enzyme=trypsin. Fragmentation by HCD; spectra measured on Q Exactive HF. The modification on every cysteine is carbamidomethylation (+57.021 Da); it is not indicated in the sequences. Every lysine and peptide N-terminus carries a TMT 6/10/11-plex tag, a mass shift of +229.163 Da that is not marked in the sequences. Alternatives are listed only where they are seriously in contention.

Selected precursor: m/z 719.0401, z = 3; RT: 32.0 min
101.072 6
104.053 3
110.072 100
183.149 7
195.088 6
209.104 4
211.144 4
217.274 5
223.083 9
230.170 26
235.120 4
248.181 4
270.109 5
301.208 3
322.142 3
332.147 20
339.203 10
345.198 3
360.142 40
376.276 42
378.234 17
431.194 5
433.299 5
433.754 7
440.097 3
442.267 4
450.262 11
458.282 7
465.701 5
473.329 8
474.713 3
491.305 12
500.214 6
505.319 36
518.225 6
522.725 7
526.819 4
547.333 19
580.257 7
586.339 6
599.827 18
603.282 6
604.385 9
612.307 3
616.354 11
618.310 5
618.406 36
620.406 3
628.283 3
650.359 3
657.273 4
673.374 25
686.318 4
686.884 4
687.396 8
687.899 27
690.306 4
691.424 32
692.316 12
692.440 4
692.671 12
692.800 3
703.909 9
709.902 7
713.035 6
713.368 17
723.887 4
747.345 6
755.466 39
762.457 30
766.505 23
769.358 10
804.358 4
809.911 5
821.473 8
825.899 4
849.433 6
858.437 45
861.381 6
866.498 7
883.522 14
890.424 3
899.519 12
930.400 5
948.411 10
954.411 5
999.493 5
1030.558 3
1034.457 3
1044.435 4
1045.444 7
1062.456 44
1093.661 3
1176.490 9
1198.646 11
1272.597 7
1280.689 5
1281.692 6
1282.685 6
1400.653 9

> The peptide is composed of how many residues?
It contains 16 residues.

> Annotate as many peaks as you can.
* 101.072 = immonium Q
* 110.072 = immonium H
* 183.149 = internal PL-CO
* 211.144 = internal PL
* 230.170 = tag ion
* 339.203 = internal PLQ
* 345.198 = b1
* 376.276 = y1
* 378.234 = y4++
* 433.754 = y5-NH3++
* 442.267 = y5++
* 505.319 = y2
* 547.333 = y7++
* 603.282 = b3
* 618.406 = y3
* 713.035 = prec-H2O+++
* 713.368 = prec-NH3+++
* 747.345 = b5
* 755.466 = y4
* 769.358 = b13++
* 804.358 = b6
* 825.899 = b14++
* 861.381 = b7
* 866.498 = y5-NH3
* 883.522 = y5
* 890.424 = b15++
* 930.400 = b8-H2O
* 948.411 = b8
* 1034.457 = a9
* 1044.435 = b9-H2O
* 1062.456 = b9
* 1093.661 = y7
* 1272.597 = b11
* 1400.653 = b12

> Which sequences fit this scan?
1. DEESGGGSNPLQHLEK (secure)